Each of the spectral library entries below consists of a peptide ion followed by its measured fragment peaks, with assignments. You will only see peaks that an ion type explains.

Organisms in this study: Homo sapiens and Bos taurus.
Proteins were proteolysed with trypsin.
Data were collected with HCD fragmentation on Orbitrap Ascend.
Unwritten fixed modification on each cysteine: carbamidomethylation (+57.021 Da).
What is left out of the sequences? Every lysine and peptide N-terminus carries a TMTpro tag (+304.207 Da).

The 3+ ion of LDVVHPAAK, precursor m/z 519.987
169.095 12 = int. PA
235.115 8 = int. HP
305.211 9 = intact tag
345.723 48 = y4^2
414.255 9 = y5^2
418.291 5 = b1
434.756 30 = b5^2
451.319 27 = y1
513.319 8 = y7^2
522.347 40 = y2
533.315 48 = b2
593.395 28 = y3
632.384 54 = b3
690.438 100 = y4
731.454 99 = b4
840.515 7 = a5
868.516 22 = b5
How sure: firm, 99%